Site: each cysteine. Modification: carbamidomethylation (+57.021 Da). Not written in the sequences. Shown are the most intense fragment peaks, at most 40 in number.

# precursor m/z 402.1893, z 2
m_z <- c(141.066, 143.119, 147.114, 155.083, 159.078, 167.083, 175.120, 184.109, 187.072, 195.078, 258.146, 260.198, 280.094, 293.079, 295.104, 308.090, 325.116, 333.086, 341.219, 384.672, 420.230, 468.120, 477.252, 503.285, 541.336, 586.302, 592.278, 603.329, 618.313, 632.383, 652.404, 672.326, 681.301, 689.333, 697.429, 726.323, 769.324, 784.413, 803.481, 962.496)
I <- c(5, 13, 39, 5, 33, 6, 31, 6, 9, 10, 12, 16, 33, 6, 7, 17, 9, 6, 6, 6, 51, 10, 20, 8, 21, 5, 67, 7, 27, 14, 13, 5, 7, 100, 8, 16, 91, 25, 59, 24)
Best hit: NPDGCLK
Confidence: 0.99
Could also be: none close
Modifications: only the fixed ones | Intensity explained: 37% | Cleavages seen: 6 of 6 | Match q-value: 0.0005 | Species: Homo sapiens | Measured neutral mass: 802.364 Da | Residues the ladder does not order: none
Identified fragments: 147.114: y1, 260.198: y2, 420.230: y3, 477.252: y4, 592.278: y5, 689.333: y6, 195.078: b2-NH3, 184.109: a2, 333.086: int. DGC

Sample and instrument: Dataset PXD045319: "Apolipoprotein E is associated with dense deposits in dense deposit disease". The sample comes from Homo sapiens. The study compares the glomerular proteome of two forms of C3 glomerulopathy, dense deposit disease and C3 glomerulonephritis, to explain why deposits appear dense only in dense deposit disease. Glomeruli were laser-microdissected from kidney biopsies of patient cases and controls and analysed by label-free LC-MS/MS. Conditions of this sample: material: laser-microdissected glomeruli (FFPE kidney biopsy); clinical group: C3 glomerulonephritis. Peptides were generated by digestion with trypsin.